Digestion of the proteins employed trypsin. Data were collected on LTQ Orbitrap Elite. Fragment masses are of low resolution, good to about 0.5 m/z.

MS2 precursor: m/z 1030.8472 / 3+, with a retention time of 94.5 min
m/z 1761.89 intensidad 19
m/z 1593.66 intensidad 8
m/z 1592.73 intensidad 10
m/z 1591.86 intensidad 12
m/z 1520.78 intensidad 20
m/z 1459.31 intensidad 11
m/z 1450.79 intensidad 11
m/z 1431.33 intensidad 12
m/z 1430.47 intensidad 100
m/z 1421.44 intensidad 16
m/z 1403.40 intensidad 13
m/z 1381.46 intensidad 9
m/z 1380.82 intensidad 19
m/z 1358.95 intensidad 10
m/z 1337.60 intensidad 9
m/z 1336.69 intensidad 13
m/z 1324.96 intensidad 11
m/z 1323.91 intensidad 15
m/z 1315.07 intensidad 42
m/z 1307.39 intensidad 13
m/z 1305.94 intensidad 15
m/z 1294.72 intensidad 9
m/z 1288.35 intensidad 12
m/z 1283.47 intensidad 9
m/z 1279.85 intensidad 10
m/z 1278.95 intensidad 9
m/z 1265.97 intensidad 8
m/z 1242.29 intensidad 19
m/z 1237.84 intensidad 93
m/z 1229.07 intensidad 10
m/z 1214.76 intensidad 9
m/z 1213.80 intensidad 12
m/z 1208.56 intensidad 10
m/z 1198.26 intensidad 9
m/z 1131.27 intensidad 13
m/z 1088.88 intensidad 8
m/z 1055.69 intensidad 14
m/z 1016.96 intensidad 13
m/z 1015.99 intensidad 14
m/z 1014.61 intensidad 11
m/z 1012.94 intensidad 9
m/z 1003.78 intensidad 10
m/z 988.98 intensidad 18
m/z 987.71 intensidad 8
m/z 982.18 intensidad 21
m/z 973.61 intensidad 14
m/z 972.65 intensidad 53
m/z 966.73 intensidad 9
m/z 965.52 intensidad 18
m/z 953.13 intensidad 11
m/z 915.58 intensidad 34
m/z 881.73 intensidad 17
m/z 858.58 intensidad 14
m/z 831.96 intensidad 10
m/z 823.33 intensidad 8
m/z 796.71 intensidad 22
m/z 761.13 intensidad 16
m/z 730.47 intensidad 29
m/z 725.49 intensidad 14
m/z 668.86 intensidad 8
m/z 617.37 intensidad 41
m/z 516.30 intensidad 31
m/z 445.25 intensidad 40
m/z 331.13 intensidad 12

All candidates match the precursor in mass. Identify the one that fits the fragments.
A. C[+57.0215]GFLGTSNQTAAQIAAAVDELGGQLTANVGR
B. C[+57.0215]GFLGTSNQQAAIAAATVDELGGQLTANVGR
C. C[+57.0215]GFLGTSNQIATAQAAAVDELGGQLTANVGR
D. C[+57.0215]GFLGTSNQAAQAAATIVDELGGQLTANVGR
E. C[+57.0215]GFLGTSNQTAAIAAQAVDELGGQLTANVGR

A

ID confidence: 99%
Fragment annotation: y3 = 331.13 | y4 = 445.25 | y5 = 516.30 | y6 = 617.37 | y7 = 730.47 | b15^2+ = 761.13 | b16^2+ = 796.71 | b17^2+ = 831.96 | y8 = 858.58 | b18^2+ = 881.73 | y9 = 915.58 | b9 = 965.52 | y10 = 972.65 | y10 isotope = 973.61 | b20^2+ = 1003.78 | y21^2+ = 1012.94 | b22^2+ = 1088.88 | b12 = 1208.56 | b25^2+ = 1237.84 | y26^2+ = 1278.95 | b26^2+ = 1288.35 | y27^2+ = 1307.39 | b27-H2O^2+ = 1315.07 | b27^2+ = 1323.91 | b13 = 1336.69 | b13 isotope = 1337.60 | b28^2+ = 1380.82 | b29-H2O^2+ = 1421.44 | b29^2+ = 1430.47 | b15 = 1520.78 | b16 = 1591.86 | b16 isotope = 1592.73 | b18 = 1761.89